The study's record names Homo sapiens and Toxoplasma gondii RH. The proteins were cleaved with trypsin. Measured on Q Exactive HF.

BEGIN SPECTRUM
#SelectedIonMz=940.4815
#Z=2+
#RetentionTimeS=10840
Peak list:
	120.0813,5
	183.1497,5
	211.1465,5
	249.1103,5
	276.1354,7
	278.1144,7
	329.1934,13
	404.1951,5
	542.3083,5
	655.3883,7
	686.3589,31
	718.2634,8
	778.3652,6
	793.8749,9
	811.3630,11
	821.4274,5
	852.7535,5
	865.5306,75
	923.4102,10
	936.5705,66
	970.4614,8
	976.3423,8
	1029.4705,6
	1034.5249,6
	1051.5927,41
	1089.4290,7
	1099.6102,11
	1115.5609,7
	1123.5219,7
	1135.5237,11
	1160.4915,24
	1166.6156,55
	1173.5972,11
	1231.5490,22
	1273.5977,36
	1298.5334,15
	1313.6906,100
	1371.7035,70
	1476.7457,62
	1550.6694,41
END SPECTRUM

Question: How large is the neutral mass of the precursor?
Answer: In daltons, 1878.948, from (m/z − 1.00728) × 2.

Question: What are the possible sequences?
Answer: FQQYFDDAPILNVPGR (confidence 90%)

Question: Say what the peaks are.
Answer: y_3 = 329.1934 | y_5 = 542.3083 | y_6 = 655.3883 | y_8 = 865.5306 | y_9 = 936.5705 | y_10 = 1051.5927 | y_11 = 1166.6156 | y_12 = 1313.6906 | y_13 = 1476.7457 | b_2 = 276.1354 | b_3 = 404.1951 | int PI-CO = 183.1497 | int PI = 211.1465 | imm. F = 120.0813

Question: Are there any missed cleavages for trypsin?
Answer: The peptide contains none.

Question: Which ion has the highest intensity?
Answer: For m/z 1313.6906, the assignment is y_12: the last 12 residues (FDDAPILNVPGR), charge 1+.

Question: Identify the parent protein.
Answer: RNA helicase (BN1205_022010, B6KK38, Toxoplasma gondii), residues 284 to 299.

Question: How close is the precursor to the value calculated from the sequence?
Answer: The calculated m/z comes out at 940.4705, for an error of +11.7 ppm.